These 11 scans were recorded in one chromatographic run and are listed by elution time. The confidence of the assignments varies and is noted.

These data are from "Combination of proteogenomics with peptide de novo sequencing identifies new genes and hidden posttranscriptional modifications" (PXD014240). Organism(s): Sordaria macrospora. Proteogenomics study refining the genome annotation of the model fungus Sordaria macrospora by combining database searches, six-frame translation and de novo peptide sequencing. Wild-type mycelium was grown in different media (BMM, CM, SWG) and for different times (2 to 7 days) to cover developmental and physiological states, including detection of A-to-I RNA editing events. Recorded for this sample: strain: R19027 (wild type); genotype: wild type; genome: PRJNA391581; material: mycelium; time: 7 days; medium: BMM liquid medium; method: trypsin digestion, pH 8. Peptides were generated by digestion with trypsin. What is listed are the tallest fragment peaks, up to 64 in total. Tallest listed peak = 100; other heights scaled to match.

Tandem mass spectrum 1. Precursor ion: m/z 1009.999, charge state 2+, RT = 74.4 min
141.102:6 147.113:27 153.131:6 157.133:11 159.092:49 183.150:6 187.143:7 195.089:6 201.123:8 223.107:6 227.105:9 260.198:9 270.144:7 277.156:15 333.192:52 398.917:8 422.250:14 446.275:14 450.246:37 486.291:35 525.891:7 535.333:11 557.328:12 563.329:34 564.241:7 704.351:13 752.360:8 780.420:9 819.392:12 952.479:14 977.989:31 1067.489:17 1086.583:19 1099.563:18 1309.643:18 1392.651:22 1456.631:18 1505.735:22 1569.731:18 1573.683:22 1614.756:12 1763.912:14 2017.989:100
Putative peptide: AIAGHLM[+15.9949]ELFTDEELWK
Probability: 99%
Annotated peaks:
141.102 6 none
147.113 27 y1
153.131 6 none
157.133 11 a2
159.092 49 W immonium
183.150 6 none
187.143 7 none
195.089 6 int GH
201.123 8 none
223.107 6 none
227.105 9 none
260.198 9 none
270.144 7 none
277.156 15 none
333.192 52 y2
398.917 8 none
422.250 14 a5
446.275 14 y3
450.246 37 b5
486.291 35 none
525.891 7 none
535.333 11 a6
557.328 12 none
563.329 34 b6
564.241 7 none
704.351 13 y5
752.360 8 none
780.420 9 none
819.392 12 y6
952.479 14 b9
977.989 31 none
1067.489 17 y8
1086.583 19 none
1099.563 18 b10
1309.643 18 y10
1392.651 22 none
1456.631 18 none
1505.735 22 none
1569.731 18 y12
1573.683 22 none
1614.756 12 none
1763.912 14 none
2017.989 100 none

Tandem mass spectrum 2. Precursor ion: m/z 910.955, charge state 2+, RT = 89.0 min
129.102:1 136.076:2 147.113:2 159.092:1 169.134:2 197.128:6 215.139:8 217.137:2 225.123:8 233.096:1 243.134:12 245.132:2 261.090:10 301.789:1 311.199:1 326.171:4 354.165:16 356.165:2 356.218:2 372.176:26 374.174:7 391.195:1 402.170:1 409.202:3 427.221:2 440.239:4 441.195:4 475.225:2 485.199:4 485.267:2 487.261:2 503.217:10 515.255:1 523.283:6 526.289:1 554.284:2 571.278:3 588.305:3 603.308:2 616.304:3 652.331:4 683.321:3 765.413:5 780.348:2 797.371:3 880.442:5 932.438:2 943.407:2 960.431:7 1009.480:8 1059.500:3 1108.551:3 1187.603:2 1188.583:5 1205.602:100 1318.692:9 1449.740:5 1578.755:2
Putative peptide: ELEMLPVEDIENYVK
Probability: 99%
Annotated peaks:
129.102 1 y1-H2O
136.076 2 Y immonium
147.113 2 y1
159.092 1 none
169.134 2 int PV-CO
197.128 6 int PV
215.139 8 a2
217.137 2 int ML-CO
225.123 8 b2-H2O
233.096 1 int EM-CO
243.134 12 b2
245.132 2 int ML
261.090 10 int EM
301.789 1 none
311.199 1 none
326.171 4 int PVE
354.165 16 b3-H2O
356.165 2 int LEM-H2O
356.218 2 none
372.176 26 b3
374.174 7 int LEM
391.195 1 none
402.170 1 none
409.202 3 none
427.221 2 none
440.239 4 none
441.195 4 int PVED
475.225 2 a4
485.199 4 b4-H2O
485.267 2 none
487.261 2 int LEML
503.217 10 b4
515.255 1 none
523.283 6 y4
526.289 1 none
554.284 2 int PVEDI
571.278 3 none
588.305 3 a5
603.308 2 y10²⁺
616.304 3 b5
652.331 4 y5
683.321 3 int PVEDIE
765.413 5 y6
780.348 2 none
797.371 3 none
880.442 5 y7
932.438 2 none
943.407 2 none
960.431 7 none
1009.480 8 y8
1059.500 3 none
1108.551 3 y9
1187.603 2 y10-H2O
1188.583 5 y10-NH3
1205.602 100 y10
1318.692 9 y11
1449.740 5 y12
1578.755 2 y13

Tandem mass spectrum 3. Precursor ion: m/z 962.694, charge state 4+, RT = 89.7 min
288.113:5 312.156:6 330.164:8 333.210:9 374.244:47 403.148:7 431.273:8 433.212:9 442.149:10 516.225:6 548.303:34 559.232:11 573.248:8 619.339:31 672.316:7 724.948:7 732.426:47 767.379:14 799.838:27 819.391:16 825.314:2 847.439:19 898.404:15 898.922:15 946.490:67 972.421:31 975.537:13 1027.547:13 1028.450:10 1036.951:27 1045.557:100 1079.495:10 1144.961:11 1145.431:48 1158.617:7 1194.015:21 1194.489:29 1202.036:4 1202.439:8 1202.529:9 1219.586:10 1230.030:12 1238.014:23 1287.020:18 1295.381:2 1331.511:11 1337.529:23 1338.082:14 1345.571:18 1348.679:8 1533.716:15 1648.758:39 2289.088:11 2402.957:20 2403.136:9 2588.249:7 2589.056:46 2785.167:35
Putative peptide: IIFLGDGTEVLTDADDTEM[+15.9949]FDNAEEDKDLASQVSK
Probability: 90%
Annotated peaks:
288.113 5 none
312.156 6 int TEV-H2O
330.164 8 int TEV
333.210 9 y3
374.244 47 b3
403.148 7 int DGTE
431.273 8 none
433.212 9 none
442.149 10 none
516.225 6 none
548.303 34 y5
559.232 11 none
573.248 8 none
619.339 31 y6
672.316 7 none
724.948 7 none
732.426 47 y7
767.379 14 y14²⁺
799.838 27 none
819.391 16 none
825.314 2 none
847.439 19 y8
898.404 15 y16²⁺
898.922 15 none
946.490 67 b9
972.421 31 none
975.537 13 y9
1027.547 13 b10-H2O
1028.450 10 none
1036.951 27 none
1045.557 100 b10
1079.495 10 none
1144.961 11 none
1145.431 48 none
1158.617 7 none
1194.015 21 none
1194.489 29 none
1202.036 4 none
1202.439 8 none
1202.529 9 none
1219.586 10 none
1230.030 12 none
1238.014 23 none
1287.020 18 none
1295.381 2 none
1331.511 11 none
1337.529 23 none
1338.082 14 none
1345.571 18 y24²⁺
1348.679 8 y12
1533.716 15 y14
1648.758 39 y15
2289.088 11 none
2402.957 20 none
2403.136 9 none
2588.249 7 none
2589.056 46 y23
2785.167 35 y25-H2O

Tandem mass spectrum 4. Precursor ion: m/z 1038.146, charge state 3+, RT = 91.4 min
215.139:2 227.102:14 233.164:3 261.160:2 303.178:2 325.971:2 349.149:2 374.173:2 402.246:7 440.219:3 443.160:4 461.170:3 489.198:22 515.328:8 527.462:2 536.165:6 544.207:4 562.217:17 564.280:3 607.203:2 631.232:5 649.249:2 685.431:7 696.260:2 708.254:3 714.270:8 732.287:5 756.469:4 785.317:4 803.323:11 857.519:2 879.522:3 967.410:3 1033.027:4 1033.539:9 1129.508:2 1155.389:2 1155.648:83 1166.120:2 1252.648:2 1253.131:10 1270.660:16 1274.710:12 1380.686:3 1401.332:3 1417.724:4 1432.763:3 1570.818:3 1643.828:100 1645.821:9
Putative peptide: [-17.0265]-QTTM[+15.9949]TSTASDDM[+15.9949]AIPEFDPNSTAGILVQR
Probability: 90%
Annotated peaks:
215.139 2 none
227.102 14 int PE
233.164 3 none
261.160 2 none
303.178 2 y2
325.971 2 none
349.149 2 none
374.173 2 int PEF
402.246 7 y3
440.219 3 none
443.160 4 b4-H2O
461.170 3 b4
489.198 22 int PEFD
515.328 8 y4
527.462 2 none
536.165 6 none
544.207 4 b5-H2O
562.217 17 b5
564.280 3 none
607.203 2 none
631.232 5 b6-H2O
649.249 2 b6
685.431 7 y6
696.260 2 none
708.254 3 none
714.270 8 none
732.287 5 b7-H2O
756.469 4 y7
785.317 4 none
803.323 11 b8-H2O
857.519 2 y8
879.522 3 none
967.410 3 none
1033.027 4 none
1033.539 9 none
1129.508 2 none
1155.389 2 none
1155.648 83 y11
1166.120 2 none
1252.648 2 y12-H2O
1253.131 10 none
1270.660 16 y12
1274.710 12 none
1380.686 3 none
1401.332 3 none
1417.724 4 y13
1432.763 3 none
1570.818 3 none
1643.828 100 y15
1645.821 9 none

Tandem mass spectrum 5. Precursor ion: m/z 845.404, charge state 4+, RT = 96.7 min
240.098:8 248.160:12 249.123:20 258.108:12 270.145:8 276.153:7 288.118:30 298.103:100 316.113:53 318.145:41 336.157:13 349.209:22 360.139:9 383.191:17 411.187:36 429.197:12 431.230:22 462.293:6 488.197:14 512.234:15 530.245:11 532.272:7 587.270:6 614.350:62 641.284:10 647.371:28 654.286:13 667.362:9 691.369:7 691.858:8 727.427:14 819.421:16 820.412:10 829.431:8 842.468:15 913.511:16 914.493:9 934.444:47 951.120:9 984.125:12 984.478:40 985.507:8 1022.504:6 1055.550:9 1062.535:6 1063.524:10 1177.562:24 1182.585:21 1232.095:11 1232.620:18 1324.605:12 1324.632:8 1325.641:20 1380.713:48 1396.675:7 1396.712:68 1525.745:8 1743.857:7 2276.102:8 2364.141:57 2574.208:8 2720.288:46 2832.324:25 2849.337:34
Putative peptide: TFSLPPSVMEDC[+57.0215]SFVGVEPPM[+15.9949]AAADIPAAVEK
Probability: 70%
Other candidates: TFSLPPSVM[+15.9949]EDC[+57.0215]SFVGVEPPMAAADIPAAVEK (confidence 20%)
Annotated peaks, assuming the first:
240.098 8 none
248.160 12 none
249.123 20 b2
258.108 12 int AAD
270.145 8 none
276.153 7 y2
288.118 30 none
298.103 100 none
316.113 53 none
318.145 41 b3-H2O
336.157 13 b3
349.209 22 none
360.139 9 none
383.191 17 int GVEP
411.187 36 none
429.197 12 none
431.230 22 b4-H2O
462.293 6 none
488.197 14 none
512.234 15 none
530.245 11 none
532.272 7 none
587.270 6 none
614.350 62 y6
641.284 10 none
647.371 28 none
654.286 13 none
667.362 9 none
691.369 7 none
691.858 8 none
727.427 14 y7
819.421 16 none
820.412 10 none
829.431 8 b8
842.468 15 y8
913.511 16 y9
914.493 9 none
934.444 47 none
951.120 9 none
984.125 12 none
984.478 40 none
985.507 8 none
1022.504 6 none
1055.550 9 none
1062.535 6 none
1063.524 10 none
1177.562 24 none
1182.585 21 none
1232.095 11 none
1232.620 18 none
1324.605 12 none
1324.632 8 none
1325.641 20 none
1380.713 48 none
1396.675 7 none
1396.712 68 y14
1525.745 8 y15
1743.857 7 none
2276.102 8 none
2364.141 57 none
2574.208 8 none
2720.288 46 none
2832.324 25 none
2849.337 34 none

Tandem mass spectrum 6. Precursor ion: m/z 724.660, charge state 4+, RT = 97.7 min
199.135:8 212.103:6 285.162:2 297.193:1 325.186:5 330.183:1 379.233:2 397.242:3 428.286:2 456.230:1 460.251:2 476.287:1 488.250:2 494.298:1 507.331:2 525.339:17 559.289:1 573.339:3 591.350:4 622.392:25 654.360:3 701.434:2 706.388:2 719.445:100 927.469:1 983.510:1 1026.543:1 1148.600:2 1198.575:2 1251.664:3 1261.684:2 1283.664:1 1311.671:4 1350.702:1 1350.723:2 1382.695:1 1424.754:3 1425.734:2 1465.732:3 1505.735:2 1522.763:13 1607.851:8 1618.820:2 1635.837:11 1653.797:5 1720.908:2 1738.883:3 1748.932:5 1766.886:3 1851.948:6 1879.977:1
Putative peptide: VVMPNIYASNGLIHAVDGILVPPPPALK
Probability: 90%
Annotated peaks:
199.135 8 none
212.103 6 int PN
285.162 2 none
297.193 1 none
325.186 5 int PNI
330.183 1 b3
379.233 2 int PPAL
397.242 3 none
428.286 2 y4
456.230 1 int MPNI
460.251 2 none
476.287 1 int PPPAL
488.250 2 int PNIY
494.298 1 none
507.331 2 none
525.339 17 y5
559.289 1 int PNIYA
573.339 3 int PPPPAL
591.350 4 none
622.392 25 y6
654.360 3 b6
701.434 2 none
706.388 2 none
719.445 100 y7
927.469 1 none
983.510 1 none
1026.543 1 none
1148.600 2 none
1198.575 2 none
1251.664 3 none
1261.684 2 none
1283.664 1 none
1311.671 4 none
1350.702 1 none
1350.723 2 none
1382.695 1 none
1424.754 3 none
1425.734 2 none
1465.732 3 none
1505.735 2 none
1522.763 13 none
1607.851 8 none
1618.820 2 none
1635.837 11 none
1653.797 5 none
1720.908 2 none
1738.883 3 none
1748.932 5 none
1766.886 3 none
1851.948 6 b18
1879.977 1 none

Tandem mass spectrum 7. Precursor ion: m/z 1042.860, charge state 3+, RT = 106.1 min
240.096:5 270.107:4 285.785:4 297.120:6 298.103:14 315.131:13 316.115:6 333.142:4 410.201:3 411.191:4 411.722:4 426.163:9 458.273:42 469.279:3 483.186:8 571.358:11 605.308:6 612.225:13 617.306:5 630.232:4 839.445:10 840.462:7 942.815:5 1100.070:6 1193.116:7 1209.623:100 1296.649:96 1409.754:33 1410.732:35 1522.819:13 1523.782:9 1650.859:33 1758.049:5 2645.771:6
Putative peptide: EGEQGELSVFATEVQLLSPC[+57.0215]LHMLPSVR
Probability: 90%
Annotated peaks:
240.096 5 none
270.107 4 none
285.785 4 none
297.120 6 int GEQ-H2O
298.103 14 b3-H2O
315.131 13 int GEQ
316.115 6 b3
333.142 4 none
410.201 3 none
411.191 4 none
411.722 4 y7-NH3²⁺
426.163 9 b4-H2O
458.273 42 y4
469.279 3 none
483.186 8 b5-H2O
571.358 11 y5
605.308 6 y10²⁺
612.225 13 b6-H2O
617.306 5 none
630.232 4 b6
839.445 10 y7
840.462 7 none
942.815 5 none
1100.070 6 none
1193.116 7 none
1209.623 100 y10
1296.649 96 y11
1409.754 33 y12
1410.732 35 none
1522.819 13 y13
1523.782 9 none
1650.859 33 y14
1758.049 5 none
2645.771 6 none

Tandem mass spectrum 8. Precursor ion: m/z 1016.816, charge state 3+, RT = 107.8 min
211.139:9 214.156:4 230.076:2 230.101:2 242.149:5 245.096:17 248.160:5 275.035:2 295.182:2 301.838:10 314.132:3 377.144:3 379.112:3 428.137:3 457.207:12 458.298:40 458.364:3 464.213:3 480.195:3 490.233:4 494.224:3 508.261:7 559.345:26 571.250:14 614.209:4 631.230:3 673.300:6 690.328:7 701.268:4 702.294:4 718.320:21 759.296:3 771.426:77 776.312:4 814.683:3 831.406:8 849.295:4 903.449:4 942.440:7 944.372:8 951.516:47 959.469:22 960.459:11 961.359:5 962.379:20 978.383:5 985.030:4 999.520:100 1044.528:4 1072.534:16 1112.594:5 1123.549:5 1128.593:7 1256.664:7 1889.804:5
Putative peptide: GESGANDSMIPLM[+15.9949]DNFLQIPMPDTPLTK
Probability: 55%
Other candidates: GESGANDSMIPLMDNFLQIPM[+15.9949]PDTPLTK (confidence 30%); GESGANDSM[+15.9949]IPLMDNFLQIPMPDTPLTK (confidence 5%)
Annotated peaks, assuming the first:
211.139 9 none
214.156 4 int LQ-CO
230.076 2 int ND
230.101 2 none
242.149 5 int LQ
245.096 17 none
248.160 5 y2
275.035 2 none
295.182 2 none
301.838 10 none
314.132 3 int PDT
377.144 3 int DNF
379.112 3 none
428.137 3 none
457.207 12 none
458.298 40 y4
458.364 3 none
464.213 3 none
480.195 3 none
490.233 4 int DNFL
494.224 3 none
508.261 7 none
559.345 26 y5
571.250 14 none
614.209 4 b7-NH3
631.230 3 b7
673.300 6 none
690.328 7 none
701.268 4 none
702.294 4 none
718.320 21 none
759.296 3 none
771.426 77 y7
776.312 4 none
814.683 3 none
831.406 8 none
849.295 4 b9
903.449 4 none
942.440 7 none
944.372 8 b10-H2O
951.516 47 none
959.469 22 none
960.459 11 none
961.359 5 none
962.379 20 b10
978.383 5 none
985.030 4 none
999.520 100 y9
1044.528 4 none
1072.534 16 none
1112.594 5 y10
1123.549 5 none
1128.593 7 none
1256.664 7 none
1889.804 5 none

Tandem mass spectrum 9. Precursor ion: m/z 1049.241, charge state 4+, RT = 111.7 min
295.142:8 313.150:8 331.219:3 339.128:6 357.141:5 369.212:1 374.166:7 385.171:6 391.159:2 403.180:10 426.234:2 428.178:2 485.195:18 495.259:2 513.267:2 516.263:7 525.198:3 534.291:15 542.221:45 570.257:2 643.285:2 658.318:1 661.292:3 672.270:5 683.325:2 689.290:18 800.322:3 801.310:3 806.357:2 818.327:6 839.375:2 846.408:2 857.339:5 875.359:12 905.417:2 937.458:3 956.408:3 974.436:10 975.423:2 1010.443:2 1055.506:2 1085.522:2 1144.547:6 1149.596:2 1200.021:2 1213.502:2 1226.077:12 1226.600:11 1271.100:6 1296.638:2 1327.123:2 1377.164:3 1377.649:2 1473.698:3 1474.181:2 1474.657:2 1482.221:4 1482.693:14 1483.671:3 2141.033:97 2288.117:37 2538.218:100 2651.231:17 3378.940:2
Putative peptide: [-17.0265]-QTSGQGFEGVAADPNTLSYFPAVAIAEASVEEEGQEAERR
Probability: 90%
Annotated peaks:
295.142 8 int PNT-H2O
313.150 8 int PNT
331.219 3 y2
339.128 6 b4-H2O
357.141 5 b4
369.212 1 none
374.166 7 int TSGQ
385.171 6 none
391.159 2 int GFEG
403.180 10 none
426.234 2 int PNTL
428.178 2 int DPNT
485.195 18 b5
495.259 2 none
513.267 2 int PNTLS
516.263 7 none
525.198 3 b6-NH3
534.291 15 none
542.221 45 b6
570.257 2 none
643.285 2 none
658.318 1 y18³⁺
661.292 3 a7
672.270 5 b7-NH3
683.325 2 none
689.290 18 b7
800.322 3 b8-H2O
801.310 3 b8-NH3
806.357 2 none
818.327 6 b8
839.375 2 none
846.408 2 none
857.339 5 b9-H2O
875.359 12 b9
905.417 2 none
937.458 3 y17²⁺
956.408 3 b10-H2O
974.436 10 b10
975.423 2 none
1010.443 2 none
1055.506 2 none
1085.522 2 none
1144.547 6 y21²⁺
1149.596 2 none
1200.021 2 none
1213.502 2 b13-H2O
1226.077 12 y22²⁺
1226.600 11 none
1271.100 6 none
1296.638 2 none
1327.123 2 none
1377.164 3 none
1377.649 2 none
1473.698 3 y27-NH3²⁺
1474.181 2 none
1474.657 2 none
1482.221 4 y27²⁺
1482.693 14 none
1483.671 3 none
2141.033 97 y20
2288.117 37 y21
2538.218 100 y23
2651.231 17 none
3378.940 2 none

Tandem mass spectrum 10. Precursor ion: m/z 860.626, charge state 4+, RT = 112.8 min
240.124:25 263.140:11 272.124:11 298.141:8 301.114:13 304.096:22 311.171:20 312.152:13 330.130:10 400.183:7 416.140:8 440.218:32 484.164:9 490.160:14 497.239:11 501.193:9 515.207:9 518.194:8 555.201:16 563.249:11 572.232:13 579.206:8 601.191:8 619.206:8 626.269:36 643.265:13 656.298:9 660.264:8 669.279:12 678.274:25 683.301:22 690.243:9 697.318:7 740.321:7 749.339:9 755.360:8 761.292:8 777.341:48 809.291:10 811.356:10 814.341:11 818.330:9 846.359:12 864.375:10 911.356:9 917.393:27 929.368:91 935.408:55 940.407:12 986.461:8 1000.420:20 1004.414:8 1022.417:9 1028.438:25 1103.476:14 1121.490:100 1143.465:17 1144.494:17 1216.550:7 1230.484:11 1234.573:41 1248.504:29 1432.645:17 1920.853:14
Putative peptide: VYDGQDVSAWIESVADNAEAAPAAAEGEGMDVDS
Probability: 90%
Annotated peaks:
240.124 25 none
263.140 11 b2
272.124 11 int AEA
298.141 8 none
301.114 13 int DGQ
304.096 22 int GMD
311.171 20 int AAPA
312.152 13 none
330.130 10 int DVD
400.183 7 int GQDV
416.140 8 int DGQD
440.218 32 none
484.164 9 none
490.160 14 none
497.239 11 none
501.193 9 none
515.207 9 none
518.194 8 none
555.201 16 none
563.249 11 b5
572.232 13 none
579.206 8 none
601.191 8 none
619.206 8 none
626.269 36 none
643.265 13 none
656.298 9 none
660.264 8 b6-H2O
669.279 12 none
678.274 25 b6
683.301 22 none
690.243 9 none
697.318 7 none
740.321 7 none
749.339 9 none
755.360 8 none
761.292 8 none
777.341 48 b7
809.291 10 y8
811.356 10 none
814.341 11 none
818.330 9 none
846.359 12 b8-H2O
864.375 10 b8
911.356 9 none
917.393 27 b9-H2O
929.368 91 none
935.408 55 b9
940.407 12 none
986.461 8 none
1000.420 20 none
1004.414 8 none
1022.417 9 none
1028.438 25 none
1103.476 14 b10-H2O
1121.490 100 b10
1143.465 17 none
1144.494 17 none
1216.550 7 b11-H2O
1230.484 11 y13-H2O
1234.573 41 b11
1248.504 29 y13
1432.645 17 b13-H2O
1920.853 14 b18

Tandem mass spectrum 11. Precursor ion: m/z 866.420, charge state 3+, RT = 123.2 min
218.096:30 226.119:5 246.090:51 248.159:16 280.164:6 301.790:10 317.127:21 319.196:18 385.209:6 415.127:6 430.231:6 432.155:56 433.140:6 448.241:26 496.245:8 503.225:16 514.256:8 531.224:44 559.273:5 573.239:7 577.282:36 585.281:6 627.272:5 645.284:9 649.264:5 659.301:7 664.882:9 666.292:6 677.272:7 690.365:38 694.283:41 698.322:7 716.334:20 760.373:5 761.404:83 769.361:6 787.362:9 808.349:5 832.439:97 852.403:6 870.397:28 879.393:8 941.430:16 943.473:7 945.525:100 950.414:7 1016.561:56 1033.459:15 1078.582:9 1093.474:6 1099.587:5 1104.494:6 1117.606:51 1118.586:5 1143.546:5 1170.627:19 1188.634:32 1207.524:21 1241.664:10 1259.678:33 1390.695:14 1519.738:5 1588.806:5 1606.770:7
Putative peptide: NMADVYPSLSEMAATALAALEEATK
Probability: 99%
Annotated peaks:
218.096 30 a2
226.119 5 none
246.090 51 b2
248.159 16 y2
280.164 6 none
301.790 10 none
317.127 21 b3
319.196 18 y3
385.209 6 int PSLS
415.127 6 b4-NH3
430.231 6 y4-H2O
432.155 56 b4
433.140 6 none
448.241 26 y4
496.245 8 none
503.225 16 a5
514.256 8 none
531.224 44 b5
559.273 5 y5-H2O
573.239 7 none
577.282 36 y5
585.281 6 none
627.272 5 none
645.284 9 none
649.264 5 none
659.301 7 none
664.882 9 none
666.292 6 a6
677.272 7 none
690.365 38 y6
694.283 41 b6
698.322 7 none
716.334 20 none
760.373 5 y15²⁺
761.404 83 y7
769.361 6 none
787.362 9 none
808.349 5 none
832.439 97 y8
852.403 6 none
870.397 28 none
879.393 8 none
941.430 16 none
943.473 7 y19-H2O²⁺
945.525 100 y9
950.414 7 none
1016.561 56 y10
1033.459 15 none
1078.582 9 none
1093.474 6 none
1099.587 5 y11-H2O
1104.494 6 none
1117.606 51 y11
1118.586 5 none
1143.546 5 none
1170.627 19 y12-H2O
1188.634 32 y12
1207.524 21 b11
1241.664 10 y13-H2O
1259.678 33 y13
1390.695 14 none
1519.738 5 y15
1588.806 5 y16-H2O
1606.770 7 y16